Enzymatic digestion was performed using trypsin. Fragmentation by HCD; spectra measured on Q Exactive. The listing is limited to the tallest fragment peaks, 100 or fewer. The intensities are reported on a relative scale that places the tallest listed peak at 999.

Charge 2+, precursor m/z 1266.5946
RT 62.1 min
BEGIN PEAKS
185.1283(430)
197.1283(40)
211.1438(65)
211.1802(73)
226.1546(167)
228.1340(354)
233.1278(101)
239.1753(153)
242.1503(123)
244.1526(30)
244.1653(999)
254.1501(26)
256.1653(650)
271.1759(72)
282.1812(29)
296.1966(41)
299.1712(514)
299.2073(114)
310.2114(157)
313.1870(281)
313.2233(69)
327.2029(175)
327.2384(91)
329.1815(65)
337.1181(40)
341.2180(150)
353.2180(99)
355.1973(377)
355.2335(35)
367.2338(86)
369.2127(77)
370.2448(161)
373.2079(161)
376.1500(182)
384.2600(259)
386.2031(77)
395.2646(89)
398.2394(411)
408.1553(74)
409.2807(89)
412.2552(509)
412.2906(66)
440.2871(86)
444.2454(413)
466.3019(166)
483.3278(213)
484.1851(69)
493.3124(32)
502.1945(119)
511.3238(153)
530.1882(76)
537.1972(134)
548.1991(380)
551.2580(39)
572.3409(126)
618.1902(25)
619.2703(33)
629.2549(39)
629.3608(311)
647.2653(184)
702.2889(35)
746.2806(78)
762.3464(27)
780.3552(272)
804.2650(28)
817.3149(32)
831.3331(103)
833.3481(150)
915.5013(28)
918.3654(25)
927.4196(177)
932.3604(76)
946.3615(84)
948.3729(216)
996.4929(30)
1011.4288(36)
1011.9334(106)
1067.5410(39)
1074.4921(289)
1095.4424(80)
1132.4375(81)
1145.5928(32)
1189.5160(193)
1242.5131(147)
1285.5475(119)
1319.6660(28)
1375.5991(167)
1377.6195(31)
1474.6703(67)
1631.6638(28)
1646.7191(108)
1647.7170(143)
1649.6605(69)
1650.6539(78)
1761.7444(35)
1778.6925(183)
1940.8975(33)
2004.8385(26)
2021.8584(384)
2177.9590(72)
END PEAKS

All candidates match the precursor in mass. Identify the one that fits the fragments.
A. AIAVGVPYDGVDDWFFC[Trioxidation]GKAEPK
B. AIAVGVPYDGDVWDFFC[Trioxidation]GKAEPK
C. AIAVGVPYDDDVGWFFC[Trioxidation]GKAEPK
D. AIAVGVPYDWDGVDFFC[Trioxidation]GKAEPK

AIAVGVPYDGDVWDFFC[Trioxidation]GKAEPK, choice B.

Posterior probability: 90%
Identified fragments: 244.1653 is y2, 373.2079 is y3, 444.2454 is y4, 572.3409 is y5, 629.3608 is y6, 780.3552 is y7, 927.4196 is y8, 1074.4921 is y9, 1189.5160 is y10, 1375.5991 is y11, 1474.6703 is y12, 1646.7191 is y14, 1761.7444 is y15, 2021.8584 is y17, 1011.4288 is y17²⁺, 2177.9590 is y19, 185.1283 is b2, 256.1653 is b3, 355.2335 is b4, 412.2552 is b5, 511.3238 is b6, 226.1546 is y2-H2O, 355.1973 is y3-H2O, 762.3464 is y7-H2O, 2004.8385 is y17-NH3, 493.3124 is b6-H2O, 327.2384 is a4, 384.2600 is a5, 483.3278 is a6, 197.1283 is internal VP, 228.1340 is internal AVG, 254.1501 is internal GVP, 327.2029 is internal AVGV, 329.1815 is internal KAE, 337.1181 is internal C[Trioxidation]GK, 341.2180 is internal IAVG, 353.2180 is internal VGVP, 376.1500 is internal PYD, 386.2031 is internal GKAE, 408.1553 is internal C[Trioxidation]GKA, 484.1851 is internal FC[Trioxidation]GK, 548.1991 is internal PYDGD, 647.2653 is internal PYDGDV, 1647.7170 is y14 13C